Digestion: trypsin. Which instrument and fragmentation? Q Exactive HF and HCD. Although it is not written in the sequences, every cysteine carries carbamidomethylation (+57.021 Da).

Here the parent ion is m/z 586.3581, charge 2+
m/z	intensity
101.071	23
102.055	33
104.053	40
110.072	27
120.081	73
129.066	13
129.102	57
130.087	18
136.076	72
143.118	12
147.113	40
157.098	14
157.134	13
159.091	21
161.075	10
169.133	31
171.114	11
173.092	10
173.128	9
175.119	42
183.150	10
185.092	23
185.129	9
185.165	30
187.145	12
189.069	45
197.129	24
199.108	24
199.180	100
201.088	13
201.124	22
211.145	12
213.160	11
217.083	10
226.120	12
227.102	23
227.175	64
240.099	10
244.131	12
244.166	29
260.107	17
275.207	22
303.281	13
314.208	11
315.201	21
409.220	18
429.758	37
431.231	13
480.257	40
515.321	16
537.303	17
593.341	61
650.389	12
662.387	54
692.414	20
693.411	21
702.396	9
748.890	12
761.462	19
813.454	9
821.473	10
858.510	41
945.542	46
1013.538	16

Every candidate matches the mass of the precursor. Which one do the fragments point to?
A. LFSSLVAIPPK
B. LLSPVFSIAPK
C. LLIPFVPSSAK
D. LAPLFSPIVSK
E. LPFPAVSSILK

B fits best. The b and y ion matches total 2 for A, 11 for B, 3 for C, 2 for D and 2 for E.

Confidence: 0.99
Annotation:
120.081,imm. F
129.102,y1-H2O
130.087,y1-NH3
147.113,y1
199.180,a2
227.175,b2
244.166,y2
314.208,b3
315.201,y3
429.758,y8 2+
431.231,SPVF internal
515.321,y5
662.387,y6
761.462,y7
858.510,y8
945.542,y9